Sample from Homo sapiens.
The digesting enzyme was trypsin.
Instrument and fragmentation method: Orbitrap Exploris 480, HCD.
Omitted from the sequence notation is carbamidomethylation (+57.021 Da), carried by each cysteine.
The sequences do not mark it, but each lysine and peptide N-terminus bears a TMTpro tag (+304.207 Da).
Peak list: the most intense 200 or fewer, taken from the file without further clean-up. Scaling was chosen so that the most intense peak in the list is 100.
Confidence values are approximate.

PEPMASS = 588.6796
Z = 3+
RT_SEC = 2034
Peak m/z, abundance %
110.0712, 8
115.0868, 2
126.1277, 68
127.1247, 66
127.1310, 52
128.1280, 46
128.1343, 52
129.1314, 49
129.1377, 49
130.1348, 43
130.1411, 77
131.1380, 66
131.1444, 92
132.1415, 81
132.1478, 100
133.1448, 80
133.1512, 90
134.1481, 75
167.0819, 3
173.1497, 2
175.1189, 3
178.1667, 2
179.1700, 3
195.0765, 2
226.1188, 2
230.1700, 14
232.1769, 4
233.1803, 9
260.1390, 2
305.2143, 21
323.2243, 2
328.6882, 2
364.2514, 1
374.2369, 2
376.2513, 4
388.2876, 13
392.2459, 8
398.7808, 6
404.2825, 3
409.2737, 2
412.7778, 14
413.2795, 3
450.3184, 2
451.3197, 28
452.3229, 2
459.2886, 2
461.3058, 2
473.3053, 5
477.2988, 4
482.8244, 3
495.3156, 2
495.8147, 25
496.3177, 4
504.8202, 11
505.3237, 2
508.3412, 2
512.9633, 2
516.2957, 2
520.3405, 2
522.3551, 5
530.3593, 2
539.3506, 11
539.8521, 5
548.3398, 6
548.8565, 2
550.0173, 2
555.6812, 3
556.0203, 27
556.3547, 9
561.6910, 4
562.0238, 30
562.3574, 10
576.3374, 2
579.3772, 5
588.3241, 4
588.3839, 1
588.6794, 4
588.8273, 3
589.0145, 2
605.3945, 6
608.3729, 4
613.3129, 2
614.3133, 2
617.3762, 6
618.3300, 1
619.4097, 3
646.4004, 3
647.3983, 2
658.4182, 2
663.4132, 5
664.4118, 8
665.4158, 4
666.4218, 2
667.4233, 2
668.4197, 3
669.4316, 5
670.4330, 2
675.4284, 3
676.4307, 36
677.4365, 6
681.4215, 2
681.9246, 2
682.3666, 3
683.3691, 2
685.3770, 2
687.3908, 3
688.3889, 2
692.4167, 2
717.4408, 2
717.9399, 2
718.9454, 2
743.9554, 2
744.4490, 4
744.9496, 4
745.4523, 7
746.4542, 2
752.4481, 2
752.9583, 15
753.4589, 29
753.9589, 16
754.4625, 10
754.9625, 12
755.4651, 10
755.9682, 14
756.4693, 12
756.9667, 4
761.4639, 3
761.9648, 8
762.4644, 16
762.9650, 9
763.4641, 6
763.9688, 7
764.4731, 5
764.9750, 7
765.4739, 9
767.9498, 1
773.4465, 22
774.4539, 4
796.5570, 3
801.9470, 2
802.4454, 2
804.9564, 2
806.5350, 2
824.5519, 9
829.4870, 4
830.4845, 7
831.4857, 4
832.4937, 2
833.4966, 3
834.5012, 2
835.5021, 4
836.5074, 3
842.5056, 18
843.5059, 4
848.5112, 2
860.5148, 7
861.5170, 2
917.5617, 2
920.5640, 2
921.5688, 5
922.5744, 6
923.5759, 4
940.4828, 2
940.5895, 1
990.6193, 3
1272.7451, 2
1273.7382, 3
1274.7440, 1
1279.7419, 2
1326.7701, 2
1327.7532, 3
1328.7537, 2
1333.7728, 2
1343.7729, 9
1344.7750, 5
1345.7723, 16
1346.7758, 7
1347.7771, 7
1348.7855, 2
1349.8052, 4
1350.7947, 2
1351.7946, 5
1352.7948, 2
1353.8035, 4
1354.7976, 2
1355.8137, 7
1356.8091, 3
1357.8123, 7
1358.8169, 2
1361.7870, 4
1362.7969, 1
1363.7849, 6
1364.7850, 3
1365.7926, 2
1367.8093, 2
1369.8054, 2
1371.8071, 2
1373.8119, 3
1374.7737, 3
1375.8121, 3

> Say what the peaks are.
451.32 [y1+], 579.38 [y2+], 676.43 [y3+], 940.48 [y5+], 392.25 [b1+], 824.55 [b2+], 412.78 [b2++], 461.31 [b3++], 658.42 [y3-H2O+], 745.45 [y4-H3PO4+], 842.51 [y5-H3PO4+], 806.54 [b2-H2O+], 990.62 [b4-H3PO4+], 495.81 [b4-H3PO4++], 608.37 [b6-H3PO4++], 364.25 [a1+], 796.56 [a2+], 556.02 [prec-H3PO4+++], 588.68 [prec+++], 305.21 [whole tag], 126.13 [tag reporter], 127.12 [tag reporter], 127.13 [tag reporter], 128.13 [tag reporter], 128.13 [tag reporter], 129.13 [tag reporter], 129.14 [tag reporter], 130.13 [tag reporter], 130.14 [tag reporter], 131.14 [tag reporter], 131.14 [tag reporter], 132.14 [tag reporter], 132.15 [tag reporter], 133.14 [tag reporter], 133.15 [tag reporter], 134.15 [tag reporter], 413.28 [b2++ iso1], 452.32 [y1+ iso1], 496.32 [b4-H3PO4++ iso1], 556.35 [prec-H3PO4+++ iso1], 589.01 [prec+++ iso1], 677.44 [y3+ iso1], 746.45 [y4-H3PO4+ iso1], 843.51 [y5-H3PO4+ iso1]

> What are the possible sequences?
SKPS(ph)PQK
Est. probability: 0.99

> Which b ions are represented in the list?
b1, b2 and b3.